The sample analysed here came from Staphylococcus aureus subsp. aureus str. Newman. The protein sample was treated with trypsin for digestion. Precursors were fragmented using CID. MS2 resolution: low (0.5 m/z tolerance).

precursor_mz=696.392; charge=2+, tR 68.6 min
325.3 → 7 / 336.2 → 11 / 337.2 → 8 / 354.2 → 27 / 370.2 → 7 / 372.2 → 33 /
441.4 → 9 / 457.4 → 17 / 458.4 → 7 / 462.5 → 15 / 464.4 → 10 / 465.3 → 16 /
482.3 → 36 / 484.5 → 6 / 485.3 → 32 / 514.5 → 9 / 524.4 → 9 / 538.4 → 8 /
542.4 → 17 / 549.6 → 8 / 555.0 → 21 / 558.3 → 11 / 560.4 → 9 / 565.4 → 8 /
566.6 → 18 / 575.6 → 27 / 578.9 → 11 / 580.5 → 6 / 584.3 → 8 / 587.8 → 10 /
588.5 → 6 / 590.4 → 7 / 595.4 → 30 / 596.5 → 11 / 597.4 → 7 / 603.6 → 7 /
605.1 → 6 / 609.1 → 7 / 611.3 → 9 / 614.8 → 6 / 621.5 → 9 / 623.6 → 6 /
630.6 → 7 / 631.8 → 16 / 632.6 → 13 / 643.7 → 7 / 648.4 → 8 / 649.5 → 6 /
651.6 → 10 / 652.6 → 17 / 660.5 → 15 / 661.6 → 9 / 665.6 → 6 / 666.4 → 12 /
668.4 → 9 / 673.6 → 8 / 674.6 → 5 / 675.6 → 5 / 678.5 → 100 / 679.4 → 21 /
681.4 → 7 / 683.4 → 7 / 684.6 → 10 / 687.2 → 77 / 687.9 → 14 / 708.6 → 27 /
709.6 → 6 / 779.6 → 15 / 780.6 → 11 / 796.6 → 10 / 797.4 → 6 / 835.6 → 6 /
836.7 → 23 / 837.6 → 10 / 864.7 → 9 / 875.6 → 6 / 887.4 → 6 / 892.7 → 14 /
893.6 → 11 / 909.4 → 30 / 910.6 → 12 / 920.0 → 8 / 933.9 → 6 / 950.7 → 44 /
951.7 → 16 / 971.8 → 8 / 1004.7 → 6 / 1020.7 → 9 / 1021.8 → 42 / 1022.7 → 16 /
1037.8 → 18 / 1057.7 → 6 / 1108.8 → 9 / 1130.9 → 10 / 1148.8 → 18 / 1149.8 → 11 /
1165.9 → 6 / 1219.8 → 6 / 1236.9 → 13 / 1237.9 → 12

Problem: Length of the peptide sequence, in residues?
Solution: A total of 13 residues.

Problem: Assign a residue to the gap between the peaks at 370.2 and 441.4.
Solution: Observed difference: 71.2. Matching residue: alanine (A). Residue mass: 71.0.

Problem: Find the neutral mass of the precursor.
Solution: 1390.769 Da, the result of (m/z minus 1.00728) times 2.

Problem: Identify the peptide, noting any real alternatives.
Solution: AGLQADQLLQQAK[Label:13C(6)15N(2)] (0.99)

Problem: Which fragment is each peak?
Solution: precursor-H2O^2 687.2, y4 482.3, y5 595.4, y6 708.6, y7 836.7, b11-H2O 1148.8, y9 1022.7, b7-H2O 666.4, y5 M+1 596.5, b11-H2O M+1 1149.8, b7 684.6, y4-H2O 464.4, y7 M+1 837.6, b5 441.4, b10-H2O 1020.7, b6-H2O 538.4, b4 370.2, y9-H2O 1004.7, b12-H2O 1219.8, y6 M+1 709.6

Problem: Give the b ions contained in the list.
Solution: b4, b5 and b7.